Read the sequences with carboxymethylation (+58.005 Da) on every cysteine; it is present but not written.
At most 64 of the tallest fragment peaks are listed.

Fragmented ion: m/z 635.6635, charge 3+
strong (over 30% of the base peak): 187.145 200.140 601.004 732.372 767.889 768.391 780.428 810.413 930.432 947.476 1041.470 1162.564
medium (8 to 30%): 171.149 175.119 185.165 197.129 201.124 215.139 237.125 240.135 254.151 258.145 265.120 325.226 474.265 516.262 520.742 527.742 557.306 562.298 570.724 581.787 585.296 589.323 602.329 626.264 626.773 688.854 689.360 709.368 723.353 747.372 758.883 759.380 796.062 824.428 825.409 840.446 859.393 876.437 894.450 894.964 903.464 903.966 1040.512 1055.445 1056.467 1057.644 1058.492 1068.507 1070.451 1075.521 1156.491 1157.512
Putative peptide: VGTLASTISQHTFQATSR
Est. probability: 0.99
Formula: C81H133N25O28
Monoisotopic mass: 1903.9752 Da
Precursor mass error: -3.4 ppm
Matched intensity: 50%
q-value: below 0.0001
Measured neutral mass: 1903.969 Da
Residues whose order the peaks leave open: G2-T3, T7-I8, Q14-S17
Interpreted peaks: y1 = 175.119, y5 = 562.298, y6 = 709.368, y7 = 810.413, y8 = 947.476, y9 = 1075.521, y10 = 1162.564, y10++ = 581.787, y12++ = 688.854, y13++ = 732.372, y14++ = 767.889, y15++ = 824.428, y17++ = 903.464, b3 = 258.145, y14-H2O++ = 758.883, y14-NH3++ = 759.380, y17-H2O++ = 894.450, b3-H2O = 240.135, int(TL-CO) = 187.145, int(TL-H2O) = 197.129, int(IS) = 201.124, int(TL) = 215.139, y12++ iso1 = 689.360, y14++ iso1 = 768.391, y17++ iso1 = 903.966

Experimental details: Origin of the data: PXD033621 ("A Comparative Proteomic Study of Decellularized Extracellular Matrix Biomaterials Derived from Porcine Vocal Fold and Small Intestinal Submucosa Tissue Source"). The sample comes from Sus scrofa. Recorded for this sample: material: vocal fold; treatment: decellularized. Proteolysis: trypsin. Source instrument: Orbitrap Fusion.